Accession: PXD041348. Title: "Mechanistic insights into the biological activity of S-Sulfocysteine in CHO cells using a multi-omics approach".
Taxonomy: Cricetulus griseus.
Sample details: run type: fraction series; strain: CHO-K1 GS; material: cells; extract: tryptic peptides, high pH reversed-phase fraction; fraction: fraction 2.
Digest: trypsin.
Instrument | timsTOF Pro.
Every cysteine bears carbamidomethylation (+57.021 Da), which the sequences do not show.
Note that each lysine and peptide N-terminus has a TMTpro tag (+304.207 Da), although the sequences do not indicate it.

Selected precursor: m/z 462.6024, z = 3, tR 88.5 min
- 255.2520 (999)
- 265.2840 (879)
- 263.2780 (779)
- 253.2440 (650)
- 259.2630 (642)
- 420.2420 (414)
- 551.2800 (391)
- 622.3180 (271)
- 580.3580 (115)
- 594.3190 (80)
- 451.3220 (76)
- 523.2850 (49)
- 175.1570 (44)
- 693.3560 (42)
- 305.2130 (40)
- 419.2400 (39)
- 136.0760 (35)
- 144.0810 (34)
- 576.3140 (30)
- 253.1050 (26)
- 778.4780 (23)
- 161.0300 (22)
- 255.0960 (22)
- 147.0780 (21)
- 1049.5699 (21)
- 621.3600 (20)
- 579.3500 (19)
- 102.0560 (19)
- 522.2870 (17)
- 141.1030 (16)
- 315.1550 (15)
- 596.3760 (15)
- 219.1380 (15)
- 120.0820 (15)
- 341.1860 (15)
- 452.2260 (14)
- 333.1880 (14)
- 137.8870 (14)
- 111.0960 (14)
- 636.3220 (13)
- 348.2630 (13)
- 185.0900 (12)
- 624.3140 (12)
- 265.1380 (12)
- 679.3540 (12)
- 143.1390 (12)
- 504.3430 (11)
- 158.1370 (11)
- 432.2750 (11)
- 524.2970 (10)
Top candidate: DMAALEK (0.99)
Chemical formula: C48[13C]14H106N10[15N]4O18S
Bonds covered: 6 of 6
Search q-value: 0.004
Precursor neutral mass: 1384.785 Da
Cleavage: one end was not made by the enzyme
Order not shown by the fragments: none
Peak labels: 102.06: Imm-E, 305.21: tag ion, 420.24: b1, 451.32: y1, 523.29: a2, 551.28: b2, 580.36: y2, 594.32: a3, 622.32: b3, 693.36: b4